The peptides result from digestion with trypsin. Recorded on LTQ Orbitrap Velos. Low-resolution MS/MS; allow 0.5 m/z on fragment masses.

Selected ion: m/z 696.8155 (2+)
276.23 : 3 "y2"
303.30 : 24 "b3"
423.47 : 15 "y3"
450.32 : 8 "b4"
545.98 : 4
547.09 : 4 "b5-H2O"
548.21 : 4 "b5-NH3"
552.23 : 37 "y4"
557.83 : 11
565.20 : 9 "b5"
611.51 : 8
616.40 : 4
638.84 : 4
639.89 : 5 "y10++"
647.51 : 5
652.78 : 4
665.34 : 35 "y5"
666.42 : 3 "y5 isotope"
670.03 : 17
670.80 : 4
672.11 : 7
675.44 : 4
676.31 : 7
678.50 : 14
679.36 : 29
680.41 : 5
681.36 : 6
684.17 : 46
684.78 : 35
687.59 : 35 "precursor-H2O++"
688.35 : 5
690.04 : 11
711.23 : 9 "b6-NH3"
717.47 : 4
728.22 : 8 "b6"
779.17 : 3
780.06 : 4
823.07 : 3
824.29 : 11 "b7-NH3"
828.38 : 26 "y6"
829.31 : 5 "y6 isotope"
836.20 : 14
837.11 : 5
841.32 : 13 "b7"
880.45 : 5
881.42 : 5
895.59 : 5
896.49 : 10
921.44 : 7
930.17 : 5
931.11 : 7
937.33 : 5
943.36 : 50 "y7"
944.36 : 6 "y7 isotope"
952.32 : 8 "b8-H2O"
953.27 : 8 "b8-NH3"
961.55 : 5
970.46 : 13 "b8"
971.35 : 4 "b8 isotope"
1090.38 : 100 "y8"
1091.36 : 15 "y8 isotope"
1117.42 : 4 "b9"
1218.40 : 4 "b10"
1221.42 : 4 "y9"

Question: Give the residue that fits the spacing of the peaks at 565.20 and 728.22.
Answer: The gap is 163.02, which matches tyrosine (Y), residue mass 163.06.

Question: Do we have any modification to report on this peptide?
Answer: The answer is no.

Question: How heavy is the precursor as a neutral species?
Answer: Applying (m/z − 1.00728) × 2 yields 1391.616 Da.

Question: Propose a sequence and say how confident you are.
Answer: NGMFDYIEFTR
ID confidence: 0.99

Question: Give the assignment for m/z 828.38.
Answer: The signal at m/z 828.38 is annotated y6: the last 6 residues (YIEFTR), charge 1+.

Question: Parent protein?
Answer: EF-hand domain-containing protein (BEMITA_LOCUS3153, A0A9P0A4A9), residues 152 to 162.

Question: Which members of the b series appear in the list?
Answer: b3, b4, b5, b6, b7, b8, b9 and b10.